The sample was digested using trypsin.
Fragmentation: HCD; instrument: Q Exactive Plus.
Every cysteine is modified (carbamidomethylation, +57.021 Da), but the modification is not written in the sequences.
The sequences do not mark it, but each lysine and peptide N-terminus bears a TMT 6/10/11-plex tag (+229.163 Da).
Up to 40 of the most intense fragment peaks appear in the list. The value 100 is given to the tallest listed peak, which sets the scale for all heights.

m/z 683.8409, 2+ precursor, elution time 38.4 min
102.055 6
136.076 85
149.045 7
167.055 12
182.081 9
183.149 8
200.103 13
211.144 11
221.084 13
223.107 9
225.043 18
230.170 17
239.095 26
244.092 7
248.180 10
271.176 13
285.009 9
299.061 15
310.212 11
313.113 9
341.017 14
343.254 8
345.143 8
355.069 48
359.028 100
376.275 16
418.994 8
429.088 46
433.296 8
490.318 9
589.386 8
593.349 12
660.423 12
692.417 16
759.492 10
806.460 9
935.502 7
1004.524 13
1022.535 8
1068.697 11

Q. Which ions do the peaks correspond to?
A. y1 = 182.08 | y2 = 345.14 | b1 = 343.25 | b3 = 593.35 | b4 = 692.42 | b5 = 806.46 | b6 = 935.50 | b7 = 1022.54 | b7-H2O = 1004.52 | imm. E = 102.06 | imm. Y = 136.08 | tag ion = 230.17

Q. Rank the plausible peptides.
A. IYSVNESYY (99%)

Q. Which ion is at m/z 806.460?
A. m/z: 806.460 | Ion: b5 | Description: the first 5 residues (IYSVN), charge 1+

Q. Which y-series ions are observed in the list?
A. y1 and y2.

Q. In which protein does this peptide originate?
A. Fructose-1,6-bisphosphatase class 1 (fbp, A0A6P1ZK35), residues 208 to 216.